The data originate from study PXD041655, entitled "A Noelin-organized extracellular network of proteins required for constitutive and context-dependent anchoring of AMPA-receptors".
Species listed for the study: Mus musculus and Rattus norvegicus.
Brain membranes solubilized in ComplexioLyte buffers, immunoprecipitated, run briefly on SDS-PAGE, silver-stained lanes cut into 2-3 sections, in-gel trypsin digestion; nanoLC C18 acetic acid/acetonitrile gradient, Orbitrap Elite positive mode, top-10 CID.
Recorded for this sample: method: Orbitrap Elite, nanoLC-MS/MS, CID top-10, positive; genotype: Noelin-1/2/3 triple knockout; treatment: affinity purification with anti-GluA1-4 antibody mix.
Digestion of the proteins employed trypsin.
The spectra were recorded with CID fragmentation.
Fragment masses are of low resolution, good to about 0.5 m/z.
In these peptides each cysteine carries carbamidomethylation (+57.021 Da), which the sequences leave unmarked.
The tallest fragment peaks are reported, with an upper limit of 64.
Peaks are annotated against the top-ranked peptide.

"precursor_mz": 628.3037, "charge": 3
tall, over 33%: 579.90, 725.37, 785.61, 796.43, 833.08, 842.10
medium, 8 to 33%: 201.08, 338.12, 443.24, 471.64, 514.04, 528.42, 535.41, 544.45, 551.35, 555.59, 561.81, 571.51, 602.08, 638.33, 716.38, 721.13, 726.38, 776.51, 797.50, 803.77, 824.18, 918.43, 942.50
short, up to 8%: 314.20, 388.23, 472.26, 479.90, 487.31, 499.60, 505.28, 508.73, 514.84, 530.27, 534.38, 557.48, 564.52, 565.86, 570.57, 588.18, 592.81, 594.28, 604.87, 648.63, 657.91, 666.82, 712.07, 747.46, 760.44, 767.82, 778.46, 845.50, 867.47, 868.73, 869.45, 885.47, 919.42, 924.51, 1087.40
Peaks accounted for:
388.23	y3 +QLK
551.35	y4 +Y
638.33	y5 +S
725.37	y6 +S
796.43	y7 +A
867.47	y8 +A
924.51	y9 +G
721.13	y14^2
785.61	y15^2 +E
842.10	y16^2 +I
561.81	y16^3
201.08	b2 +AE
314.20	b3 +I
443.24	b4 +E
508.73	b10^2
1087.40	b11 +A
544.45	b11^2
579.90	b12^2 +A
666.82	b14^2 +SS
534.38	y4-NH3
778.46	y7-H2O
776.51	y15-H2O^2
833.08	y16-H2O^2
535.41	b11-H2O^2
726.38	y6+i
797.50	y7+i
Leading candidate: AEIEEKGSDGAASSYQLK
Confidence: high
Alternative assignments: none
Mods: none | Calculated mass: 1881.8956 Da | Intensity explained: 62% | Cleavages seen: 10 of 17 | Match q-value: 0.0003 | Residues whose order the peaks leave open: A1-E2, E5-D9, Q16-K18